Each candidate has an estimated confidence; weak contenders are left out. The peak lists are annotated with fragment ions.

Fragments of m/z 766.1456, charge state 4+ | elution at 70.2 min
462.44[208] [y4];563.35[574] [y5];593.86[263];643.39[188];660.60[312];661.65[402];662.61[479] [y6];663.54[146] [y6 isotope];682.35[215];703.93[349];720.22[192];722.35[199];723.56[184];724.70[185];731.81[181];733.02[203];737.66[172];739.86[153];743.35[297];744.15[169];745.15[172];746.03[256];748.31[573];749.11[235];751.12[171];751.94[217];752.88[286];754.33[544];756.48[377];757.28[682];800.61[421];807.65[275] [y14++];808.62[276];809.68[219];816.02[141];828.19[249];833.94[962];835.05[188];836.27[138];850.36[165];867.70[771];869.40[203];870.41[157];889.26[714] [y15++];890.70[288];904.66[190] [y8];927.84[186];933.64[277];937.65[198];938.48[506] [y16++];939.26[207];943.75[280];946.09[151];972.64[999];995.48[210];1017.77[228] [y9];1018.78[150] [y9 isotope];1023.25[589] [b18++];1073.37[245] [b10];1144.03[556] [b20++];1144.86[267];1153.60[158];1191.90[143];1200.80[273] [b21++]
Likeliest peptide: LNSADTDNLEIVYENPKQLELVTSEVK
Confidence in the match: probable, 90%
Modifications: none
Formula: C133H217N33O49
Intensity explained: 26%
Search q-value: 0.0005
Precursor neutral mass: 3060.553 Da
Residues whose order the peaks leave open: L1-E10, E14-Q18, S24-K27

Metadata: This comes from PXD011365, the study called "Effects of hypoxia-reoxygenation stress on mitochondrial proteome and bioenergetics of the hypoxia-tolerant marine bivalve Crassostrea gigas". Sample organism: Magallana gigas. Sample conditions: material: gill mitochondria. The sample was digested using trypsin. Ion dissociation was performed by CID. Fragment masses are of low resolution, good to about 0.5 m/z.